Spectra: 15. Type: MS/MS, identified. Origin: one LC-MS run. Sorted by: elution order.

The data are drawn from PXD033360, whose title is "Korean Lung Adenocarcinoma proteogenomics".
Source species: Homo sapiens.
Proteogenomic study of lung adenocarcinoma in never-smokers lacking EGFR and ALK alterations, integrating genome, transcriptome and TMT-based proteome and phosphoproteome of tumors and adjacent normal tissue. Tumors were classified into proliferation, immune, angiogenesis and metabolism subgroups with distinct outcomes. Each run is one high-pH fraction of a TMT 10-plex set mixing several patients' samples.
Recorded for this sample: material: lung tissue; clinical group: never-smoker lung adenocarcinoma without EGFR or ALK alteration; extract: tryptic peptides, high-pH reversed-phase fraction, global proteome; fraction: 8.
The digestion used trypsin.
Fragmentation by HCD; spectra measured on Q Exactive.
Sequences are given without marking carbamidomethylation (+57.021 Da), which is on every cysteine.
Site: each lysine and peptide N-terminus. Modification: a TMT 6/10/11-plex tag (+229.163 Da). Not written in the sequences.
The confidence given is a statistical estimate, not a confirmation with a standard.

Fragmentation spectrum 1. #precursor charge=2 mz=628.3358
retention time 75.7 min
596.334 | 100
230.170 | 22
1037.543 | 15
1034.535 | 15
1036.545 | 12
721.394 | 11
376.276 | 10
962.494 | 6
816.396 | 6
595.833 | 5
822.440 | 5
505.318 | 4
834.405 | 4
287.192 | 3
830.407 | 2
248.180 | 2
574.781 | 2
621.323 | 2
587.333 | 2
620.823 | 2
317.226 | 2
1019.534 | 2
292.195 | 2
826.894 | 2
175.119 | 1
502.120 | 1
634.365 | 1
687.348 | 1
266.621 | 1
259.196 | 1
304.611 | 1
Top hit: GM(+15.99)TSEEK
Assignment confidence: 0.90
Other possibilities: none
Share of listed intensity explained: 66% | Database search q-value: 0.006 | Protein match: Periostin (POSTN, Q15063)
Interpreted peaks: {"230.170": "tag ion", "259.196": "a(1)+", "287.192": "b(1)+", "376.276": "y(1)+", "505.318": "y(2)+", "596.334": "p-CH4SO++", "634.365": "y(3)+", "687.348": "b(5)-CH4SO+", "721.394": "y(4)+", "816.396": "b(6)-CH4SO+", "822.440": "y(5)+"}

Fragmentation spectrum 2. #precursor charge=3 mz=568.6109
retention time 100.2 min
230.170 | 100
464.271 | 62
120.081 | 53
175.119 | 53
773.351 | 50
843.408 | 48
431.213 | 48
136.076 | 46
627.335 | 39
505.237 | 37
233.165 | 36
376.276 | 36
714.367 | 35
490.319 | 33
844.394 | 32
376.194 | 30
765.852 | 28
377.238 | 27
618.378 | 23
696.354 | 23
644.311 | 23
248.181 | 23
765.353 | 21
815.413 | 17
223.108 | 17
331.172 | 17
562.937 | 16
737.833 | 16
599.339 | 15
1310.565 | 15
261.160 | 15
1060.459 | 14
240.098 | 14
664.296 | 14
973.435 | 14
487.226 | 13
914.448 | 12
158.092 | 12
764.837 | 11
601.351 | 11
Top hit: FSYSEAERESNR
Assignment confidence: 0.99
Other possibilities: none
Share of listed intensity explained: 80% | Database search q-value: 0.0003 | Protein match: Long-chain fatty acid transport protein 3 (SLC27A3, Q5K4L6)
Interpreted peaks: {"120.081": "F immonium", "136.076": "Y immonium", "158.092": "y(1)-NH3+", "175.119": "y(1)+", "230.170": "tag ion", "331.172": "y(5)++", "376.194": "y(3)+", "377.238": "b(1)+", "431.213": "y(7)++", "464.271": "b(2)+", "487.226": "y(4)-H2O+", "505.237": "y(4)+", "562.937": "p-NH3+++", "599.339": "a(3)+", "627.335": "b(3)+", "644.311": "y(5)-NH3+", "664.296": "y(11)++", "696.354": "b(4)-H2O+", "714.367": "b(4)+", "765.353": "b(11)++", "765.852": "b(11)++ isotope", "773.351": "y(6)-NH3+", "815.413": "a(5)+", "843.408": "b(5)+", "844.394": "y(7)-NH3+", "914.448": "b(6)+", "973.435": "y(8)-NH3+", "1060.459": "y(9)-NH3+", "1310.565": "y(11)-NH3+"}

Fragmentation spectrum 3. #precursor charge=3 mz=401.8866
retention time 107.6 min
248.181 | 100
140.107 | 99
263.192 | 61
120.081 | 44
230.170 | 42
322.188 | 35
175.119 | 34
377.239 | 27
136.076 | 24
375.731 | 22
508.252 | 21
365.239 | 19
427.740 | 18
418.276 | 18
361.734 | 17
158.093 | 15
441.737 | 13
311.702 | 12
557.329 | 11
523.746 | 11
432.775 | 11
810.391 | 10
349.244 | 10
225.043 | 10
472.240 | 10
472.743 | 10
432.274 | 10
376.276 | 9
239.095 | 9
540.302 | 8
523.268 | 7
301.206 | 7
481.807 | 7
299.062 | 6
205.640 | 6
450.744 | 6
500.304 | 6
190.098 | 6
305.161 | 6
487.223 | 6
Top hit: FYRGEFR
Assignment confidence: 0.99
Other possibilities: none
Share of listed intensity explained: 36% | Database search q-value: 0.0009 | Protein match: NAD kinase 2, mitochondrial (NADK2, Q4G0N4)
Interpreted peaks: {"120.081": "F immonium", "136.076": "Y immonium", "158.093": "y(1)-NH3+", "175.119": "y(1)+", "230.170": "tag ion", "305.161": "y(2)-NH3+", "322.188": "y(2)+", "349.244": "a(1)+", "377.239": "b(1)+", "441.737": "b(5)++", "508.252": "y(4)+", "540.302": "b(2)+", "810.391": "y(6)-NH3+"}

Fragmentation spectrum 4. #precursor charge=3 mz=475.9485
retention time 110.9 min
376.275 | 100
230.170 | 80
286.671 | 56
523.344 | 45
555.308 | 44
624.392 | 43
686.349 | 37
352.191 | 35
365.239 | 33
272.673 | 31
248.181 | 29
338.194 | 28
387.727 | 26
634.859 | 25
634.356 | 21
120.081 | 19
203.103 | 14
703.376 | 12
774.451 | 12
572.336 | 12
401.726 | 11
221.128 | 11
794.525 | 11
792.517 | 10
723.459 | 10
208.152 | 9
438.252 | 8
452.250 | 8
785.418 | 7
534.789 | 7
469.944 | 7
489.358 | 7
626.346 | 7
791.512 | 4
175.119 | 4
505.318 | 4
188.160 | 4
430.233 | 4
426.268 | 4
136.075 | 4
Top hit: RGEMVTFK
Assignment confidence: 0.99
Other possibilities: none
Share of listed intensity explained: 63% | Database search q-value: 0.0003 | Protein match: Integrin alpha-1 (ITGA1, P56199)
Interpreted peaks: {"120.081": "F immonium", "230.170": "tag ion", "286.671": "b(3)++", "352.191": "b(4)++", "376.275": "y(1)+", "401.726": "b(5)++", "426.268": "b(2)-NH3+", "452.250": "b(6)++", "469.944": "p-H2O+++", "523.344": "y(2)+", "555.308": "b(3)-NH3+", "572.336": "b(3)+", "624.392": "y(3)+", "686.349": "b(4)-NH3+", "703.376": "b(4)+", "723.459": "y(4)+", "785.418": "b(5)-NH3+"}

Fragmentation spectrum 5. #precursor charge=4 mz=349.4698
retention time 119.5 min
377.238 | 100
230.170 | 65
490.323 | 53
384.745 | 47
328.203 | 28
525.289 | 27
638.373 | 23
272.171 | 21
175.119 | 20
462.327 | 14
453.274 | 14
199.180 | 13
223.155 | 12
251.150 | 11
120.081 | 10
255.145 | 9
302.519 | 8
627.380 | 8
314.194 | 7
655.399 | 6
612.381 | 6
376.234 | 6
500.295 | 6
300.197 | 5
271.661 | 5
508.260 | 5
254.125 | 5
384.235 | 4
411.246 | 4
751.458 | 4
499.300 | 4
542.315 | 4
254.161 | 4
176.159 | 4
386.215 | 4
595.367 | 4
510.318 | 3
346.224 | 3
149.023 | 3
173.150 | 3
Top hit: FLHLLNRPR
Assignment confidence: 0.99
Other possibilities: none
Share of listed intensity explained: 89% | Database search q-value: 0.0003 | Protein match: von Willebrand factor A domain-containing protein 8 (VWA8, A3KMH1)
Interpreted peaks: {"120.081": "F immonium", "175.119": "y(1)+", "223.155": "LH-CO internal", "230.170": "tag ion", "251.150": "LH internal", "254.161": "y(2)-H2O+", "255.145": "y(2)-NH3+", "271.661": "y(4)++", "272.171": "y(2)+", "302.519": "y(7)+++", "314.194": "b(3)++", "328.203": "y(5)++", "376.234": "y(6)-NH3++", "377.238": "b(1)+", "384.235": "LNR internal", "384.745": "y(6)++", "411.246": "y(3)-NH3+", "453.274": "y(7)++", "462.327": "a(2)+", "490.323": "b(2)+", "525.289": "y(4)-NH3+", "542.315": "y(4)+", "627.380": "b(3)+", "638.373": "y(5)-NH3+", "655.399": "y(5)+", "751.458": "y(6)-NH3+"}

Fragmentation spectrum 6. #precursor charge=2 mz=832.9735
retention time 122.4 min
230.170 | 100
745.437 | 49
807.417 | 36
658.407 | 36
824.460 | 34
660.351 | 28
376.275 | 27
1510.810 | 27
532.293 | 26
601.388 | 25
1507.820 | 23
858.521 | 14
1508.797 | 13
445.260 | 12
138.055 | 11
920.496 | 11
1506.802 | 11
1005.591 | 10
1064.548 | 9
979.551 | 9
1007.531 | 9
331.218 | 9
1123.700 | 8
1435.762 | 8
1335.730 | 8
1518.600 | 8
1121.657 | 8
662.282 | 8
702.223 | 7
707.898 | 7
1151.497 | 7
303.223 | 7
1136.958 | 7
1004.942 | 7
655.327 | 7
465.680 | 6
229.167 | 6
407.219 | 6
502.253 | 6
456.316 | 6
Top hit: TNSQFLSGPQK
Assignment confidence: 0.99
Other possibilities: none
Share of listed intensity explained: 67% | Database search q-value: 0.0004 | Protein match: U3 small nucleolar RNA-associated protein 25 homolog (UTP25, Q68CQ4)
Interpreted peaks: {"230.170": "tag ion", "303.223": "a(1)+", "331.218": "b(1)+", "376.275": "y(1)+", "445.260": "b(2)+", "532.293": "b(3)+", "601.388": "y(3)+", "658.407": "y(4)+", "660.351": "b(4)+", "745.437": "y(5)+", "807.417": "b(5)+", "824.460": "p-NH3++", "858.521": "y(6)+", "920.496": "b(6)+", "1005.591": "y(7)+", "1007.531": "b(7)+", "1064.548": "b(8)+"}

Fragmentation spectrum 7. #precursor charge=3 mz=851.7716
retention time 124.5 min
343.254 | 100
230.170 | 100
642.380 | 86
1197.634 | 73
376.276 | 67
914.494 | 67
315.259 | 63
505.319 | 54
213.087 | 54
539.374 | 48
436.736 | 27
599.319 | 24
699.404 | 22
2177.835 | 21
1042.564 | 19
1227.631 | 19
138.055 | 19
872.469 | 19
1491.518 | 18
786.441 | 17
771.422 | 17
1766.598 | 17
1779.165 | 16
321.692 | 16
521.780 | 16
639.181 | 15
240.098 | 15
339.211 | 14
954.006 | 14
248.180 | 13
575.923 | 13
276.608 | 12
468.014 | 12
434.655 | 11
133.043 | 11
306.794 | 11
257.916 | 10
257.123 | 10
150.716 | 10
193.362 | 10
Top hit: LPVCSQQQGEPDLTEHEK
Assignment confidence: 0.99
Other possibilities: none
Share of listed intensity explained: 78% | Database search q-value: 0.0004 | Protein match: Coiled-coil domain-containing protein 97 (CCDC97, Q96F63)
Interpreted peaks: {"133.043": "C(cam) immonium", "213.087": "PD internal", "230.170": "tag ion", "257.123": "QQ internal", "315.259": "a(1)+", "321.692": "y(3)++", "343.254": "b(1)+", "376.276": "y(1)+", "436.736": "y(5)++", "505.319": "y(2)+", "539.374": "b(3)+", "599.319": "y(8)++", "642.380": "y(3)+", "699.404": "b(4)+", "771.422": "y(4)+", "786.441": "b(5)+", "872.469": "y(5)+", "914.494": "b(6)+", "1042.564": "b(7)+", "1197.634": "y(8)+", "1227.631": "b(9)+"}

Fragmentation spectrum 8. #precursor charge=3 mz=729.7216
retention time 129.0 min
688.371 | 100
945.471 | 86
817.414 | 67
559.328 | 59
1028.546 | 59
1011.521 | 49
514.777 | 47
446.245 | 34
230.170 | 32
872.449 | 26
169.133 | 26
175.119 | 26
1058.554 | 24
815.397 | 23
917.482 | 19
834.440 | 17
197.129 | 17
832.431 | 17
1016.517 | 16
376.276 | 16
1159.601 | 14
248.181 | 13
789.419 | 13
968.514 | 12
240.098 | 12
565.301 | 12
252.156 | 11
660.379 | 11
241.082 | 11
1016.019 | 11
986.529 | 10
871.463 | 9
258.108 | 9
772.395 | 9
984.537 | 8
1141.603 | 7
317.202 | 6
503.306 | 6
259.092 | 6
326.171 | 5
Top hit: SELEEQLTPVAEETRAR
Assignment confidence: 0.99
Other possibilities: none
Share of listed intensity explained: 85% | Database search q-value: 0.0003 | Protein match: Apolipoprotein E (APOE, P02649)
Interpreted peaks: {"169.133": "PV-CO internal", "175.119": "y(1)+", "197.129": "PV internal", "230.170": "tag ion", "240.098": "EQ-H2O internal", "241.082": "EE-H2O internal", "252.156": "y(4)++", "258.108": "EQ internal", "259.092": "EE internal", "317.202": "b(1)+", "446.245": "b(2)+", "503.306": "y(4)+", "514.777": "y(9)++", "559.328": "b(3)+", "565.301": "y(10)++", "660.379": "a(4)+", "688.371": "b(4)+", "789.419": "a(5)+", "815.397": "y(7)-NH3+", "817.414": "b(5)+", "832.431": "y(7)+", "871.463": "y(15)++", "917.482": "a(6)+", "945.471": "b(6)+", "1011.521": "y(9)-NH3+", "1028.546": "y(9)+", "1058.554": "b(7)+", "1141.603": "b(8)-H2O+", "1159.601": "b(8)+"}

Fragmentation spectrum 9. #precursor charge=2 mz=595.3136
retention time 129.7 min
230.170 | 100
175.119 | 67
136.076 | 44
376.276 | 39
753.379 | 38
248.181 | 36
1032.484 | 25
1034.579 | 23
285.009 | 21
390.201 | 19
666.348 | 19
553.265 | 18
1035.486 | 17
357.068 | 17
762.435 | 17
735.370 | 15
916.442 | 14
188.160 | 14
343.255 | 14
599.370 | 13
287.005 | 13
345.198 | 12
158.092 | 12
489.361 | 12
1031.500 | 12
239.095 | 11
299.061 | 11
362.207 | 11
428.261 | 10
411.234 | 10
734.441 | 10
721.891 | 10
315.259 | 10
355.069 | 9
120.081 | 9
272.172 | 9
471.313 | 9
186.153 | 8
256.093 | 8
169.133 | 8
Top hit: CYLSYVR
Assignment confidence: 0.99
Other possibilities: none
Share of listed intensity explained: 46% | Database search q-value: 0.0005 | Protein match: Cleavage stimulation factor subunit 3 (CSTF3, Q12996)
Interpreted peaks: {"136.076": "Y immonium", "158.092": "y(1)-NH3+", "175.119": "y(1)+", "230.170": "tag ion", "362.207": "a(1)+", "390.201": "b(1)+", "553.265": "b(2)+", "666.348": "b(3)+", "735.370": "b(4)-H2O+", "753.379": "b(4)+", "916.442": "b(5)+"}

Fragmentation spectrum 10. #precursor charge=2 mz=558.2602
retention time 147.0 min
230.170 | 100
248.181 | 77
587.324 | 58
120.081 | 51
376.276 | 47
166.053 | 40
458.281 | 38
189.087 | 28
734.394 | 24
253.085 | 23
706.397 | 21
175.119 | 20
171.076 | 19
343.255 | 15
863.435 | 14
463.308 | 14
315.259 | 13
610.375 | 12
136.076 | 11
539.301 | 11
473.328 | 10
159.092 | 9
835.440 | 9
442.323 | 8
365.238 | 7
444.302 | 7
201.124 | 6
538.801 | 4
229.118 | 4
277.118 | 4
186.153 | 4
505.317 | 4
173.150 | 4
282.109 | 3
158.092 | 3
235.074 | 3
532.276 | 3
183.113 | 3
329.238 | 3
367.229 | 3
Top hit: IDEFESM(+15.99)
Assignment confidence: 0.99
Other possibilities: none
Share of listed intensity explained: 59% | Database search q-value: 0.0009
Interpreted peaks: {"120.081": "F immonium", "166.053": "y(1)+", "189.087": "y(2)-CH4SO+", "230.170": "tag ion", "235.074": "y(2)-H2O+", "253.085": "y(2)+", "315.259": "a(1)+", "343.255": "b(1)+", "458.281": "b(2)+", "587.324": "b(3)+", "706.397": "a(4)+", "734.394": "b(4)+", "835.440": "a(5)+", "863.435": "b(5)+"}

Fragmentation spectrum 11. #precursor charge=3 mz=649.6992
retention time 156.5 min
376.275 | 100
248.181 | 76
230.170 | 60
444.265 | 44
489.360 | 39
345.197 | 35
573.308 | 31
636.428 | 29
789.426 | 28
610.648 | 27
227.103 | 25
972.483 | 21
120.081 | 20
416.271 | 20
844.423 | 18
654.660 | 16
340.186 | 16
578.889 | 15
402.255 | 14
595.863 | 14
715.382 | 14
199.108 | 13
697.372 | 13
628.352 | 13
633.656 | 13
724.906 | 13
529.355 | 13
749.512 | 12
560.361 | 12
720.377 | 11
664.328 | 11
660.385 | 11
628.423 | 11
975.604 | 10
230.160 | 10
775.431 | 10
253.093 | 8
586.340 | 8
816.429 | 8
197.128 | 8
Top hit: DVPSSEQPELFLK
Assignment confidence: 0.99
Other possibilities: none
Share of listed intensity explained: 60% | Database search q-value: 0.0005 | Protein match: Serine/threonine-protein phosphatase 2A 56 kDa regulatory subunit epsilon isoform (PPP2R5E, Q16537)
Interpreted peaks: {"120.081": "F immonium", "197.128": "VP internal", "199.108": "PE-CO internal", "227.103": "PE internal", "230.170": "tag ion", "340.186": "PEL internal", "345.197": "b(1)+", "376.275": "y(1)+", "416.271": "a(2)+", "444.265": "b(2)+", "489.360": "y(2)+", "628.352": "b(4)+", "636.428": "y(3)+", "697.372": "b(5)-H2O+", "715.382": "b(5)+", "749.512": "y(4)+", "816.429": "a(6)+", "844.423": "b(6)+", "972.483": "b(7)+", "975.604": "y(6)+"}

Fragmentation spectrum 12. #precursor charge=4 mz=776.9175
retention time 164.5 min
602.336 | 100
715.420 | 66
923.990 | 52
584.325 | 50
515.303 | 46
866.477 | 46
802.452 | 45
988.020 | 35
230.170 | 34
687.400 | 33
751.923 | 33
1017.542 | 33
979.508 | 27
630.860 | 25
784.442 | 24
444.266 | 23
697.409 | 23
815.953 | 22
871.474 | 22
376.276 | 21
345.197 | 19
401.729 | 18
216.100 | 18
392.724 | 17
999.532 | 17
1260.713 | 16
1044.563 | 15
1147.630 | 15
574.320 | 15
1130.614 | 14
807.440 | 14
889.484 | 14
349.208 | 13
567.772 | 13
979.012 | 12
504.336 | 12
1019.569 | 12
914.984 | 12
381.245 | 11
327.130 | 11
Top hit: DVASLSSQLQDTQELLQEETRQK
Assignment confidence: 0.99
Other possibilities: none
Share of listed intensity explained: 92% | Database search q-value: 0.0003 | Protein match: Myosin-11 (MYH11, P35749)
Interpreted peaks: {"216.100": "SQ internal", "230.170": "tag ion", "345.197": "b(1)+", "376.276": "y(1)+", "381.245": "y(4)++", "444.266": "b(2)+", "504.336": "y(2)+", "515.303": "b(3)+", "574.320": "y(7)++", "584.325": "b(4)-H2O+", "602.336": "b(4)+", "630.860": "y(8)++", "687.400": "y(9)++", "697.409": "b(5)-H2O+", "715.420": "b(5)+", "751.923": "y(10)++", "784.442": "b(6)-H2O+", "802.452": "b(6)+", "807.440": "y(11)-NH3++", "815.953": "y(11)++", "866.477": "y(12)++", "871.474": "b(7)-H2O+", "889.484": "b(7)+", "914.984": "y(13)-H2O++", "923.990": "y(13)++", "979.012": "y(14)-H2O++", "979.508": "y(14)-NH3++", "988.020": "y(14)++", "999.532": "b(8)-H2O+", "1017.542": "b(8)+", "1019.569": "y(6)+", "1044.563": "y(15)++", "1147.630": "y(7)+", "1260.713": "y(8)+"}

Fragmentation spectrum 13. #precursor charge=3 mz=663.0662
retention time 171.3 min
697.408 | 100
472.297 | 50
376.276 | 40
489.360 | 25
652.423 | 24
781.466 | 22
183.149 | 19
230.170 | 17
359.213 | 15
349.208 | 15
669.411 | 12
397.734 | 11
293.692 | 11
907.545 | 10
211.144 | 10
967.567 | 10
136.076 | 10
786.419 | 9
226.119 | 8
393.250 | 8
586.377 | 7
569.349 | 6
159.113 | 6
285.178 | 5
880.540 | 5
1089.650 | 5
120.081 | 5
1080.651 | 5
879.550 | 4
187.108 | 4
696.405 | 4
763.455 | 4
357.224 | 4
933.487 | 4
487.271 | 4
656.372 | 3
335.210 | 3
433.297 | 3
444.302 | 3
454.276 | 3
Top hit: ELPQPLLSVEYLK
Assignment confidence: 0.99
Other possibilities: none
Share of listed intensity explained: 81% | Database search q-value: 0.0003 | Protein match: Rho GTPase-activating protein 18 (ARHGAP18, Q8N392)
Interpreted peaks: {"136.076": "Y immonium", "159.113": "SV-CO internal", "183.149": "LP-CO internal", "187.108": "SV internal", "211.144": "LP internal", "226.119": "PQ internal", "230.170": "tag ion", "359.213": "b(1)+", "376.276": "y(1)+", "444.302": "a(2)+", "472.297": "b(2)+", "489.360": "y(2)+", "569.349": "b(3)+", "652.423": "y(3)+", "669.411": "a(4)+", "697.408": "b(4)+", "763.455": "y(4)-H2O+", "781.466": "y(4)+", "879.550": "a(6)+", "880.540": "y(5)+", "907.545": "b(6)+", "967.567": "y(6)+", "1080.651": "y(7)+", "1089.650": "b(8)-H2O+"}

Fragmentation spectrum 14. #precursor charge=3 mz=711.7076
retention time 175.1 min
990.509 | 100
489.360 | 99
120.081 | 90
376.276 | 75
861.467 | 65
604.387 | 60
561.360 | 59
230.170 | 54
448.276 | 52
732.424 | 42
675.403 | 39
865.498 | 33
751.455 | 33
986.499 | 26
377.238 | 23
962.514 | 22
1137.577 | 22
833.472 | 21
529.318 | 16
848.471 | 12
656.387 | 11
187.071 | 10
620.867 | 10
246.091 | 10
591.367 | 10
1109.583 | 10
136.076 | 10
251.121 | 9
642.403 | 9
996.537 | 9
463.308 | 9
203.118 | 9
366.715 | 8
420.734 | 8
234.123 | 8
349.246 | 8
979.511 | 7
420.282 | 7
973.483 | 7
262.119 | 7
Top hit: FALNGEEFMNFDLK
Assignment confidence: 0.99
Other possibilities: none
Share of listed intensity explained: 88% | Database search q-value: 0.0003 | Protein match: IgG receptor FcRn large subunit p51 (FCGRT, P55899)
Interpreted peaks: {"120.081": "F immonium", "187.071": "GE internal", "230.170": "tag ion", "234.123": "NF-CO internal", "246.091": "MN internal", "262.119": "NF internal", "349.246": "a(1)+", "376.276": "y(1)+", "377.238": "b(1)+", "420.282": "a(2)+", "448.276": "b(2)+", "489.360": "y(2)+", "561.360": "b(3)+", "604.387": "y(3)+", "675.403": "b(4)+", "732.424": "b(5)+", "751.455": "y(4)+", "833.472": "a(6)+", "848.471": "y(5)-NH3+", "861.467": "b(6)+", "865.498": "y(5)+", "962.514": "a(7)+", "973.483": "b(7)-NH3+", "979.511": "y(6)-NH3+", "990.509": "b(7)+", "996.537": "y(6)+", "1109.583": "a(8)+", "1137.577": "b(8)+"}

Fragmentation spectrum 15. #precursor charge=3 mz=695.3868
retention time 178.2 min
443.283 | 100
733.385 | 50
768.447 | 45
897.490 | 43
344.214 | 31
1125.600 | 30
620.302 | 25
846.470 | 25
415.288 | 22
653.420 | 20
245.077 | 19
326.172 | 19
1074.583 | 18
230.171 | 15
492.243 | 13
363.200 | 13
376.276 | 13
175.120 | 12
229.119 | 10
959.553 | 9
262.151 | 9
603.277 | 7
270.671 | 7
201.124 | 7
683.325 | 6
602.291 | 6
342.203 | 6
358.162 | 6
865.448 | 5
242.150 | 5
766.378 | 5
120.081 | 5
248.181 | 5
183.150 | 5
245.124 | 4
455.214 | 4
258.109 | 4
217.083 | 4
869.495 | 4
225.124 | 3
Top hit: NVPLDEIDLLIQETSR
Assignment confidence: 0.99
Other possibilities: none
Share of listed intensity explained: 93% | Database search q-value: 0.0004 | Protein match: LIM domain kinase 1 (LIMK1, P53667)
Interpreted peaks: {"175.120": "y(1)+", "201.124": "LD-CO internal", "217.083": "DE-CO internal", "229.119": "LD internal", "230.171": "tag ion", "242.150": "IQ internal", "245.077": "DE internal", "245.124": "y(2)-NH3+", "258.109": "QE internal", "262.151": "y(2)+", "326.172": "PLD internal", "342.203": "IDL internal", "344.214": "b(1)+", "358.162": "LDE internal", "363.200": "y(3)+", "415.288": "a(2)+", "443.283": "b(2)+", "455.214": "PLDE internal", "492.243": "y(4)+", "602.291": "y(5)-H2O+", "603.277": "y(5)-NH3+", "620.302": "y(5)+", "653.420": "b(4)+", "683.325": "PLDEID internal", "733.385": "y(6)+", "768.447": "b(5)+", "846.470": "y(7)+", "869.495": "a(6)+", "897.490": "b(6)+", "959.553": "y(8)+", "1074.583": "y(9)+", "1125.600": "b(8)+"}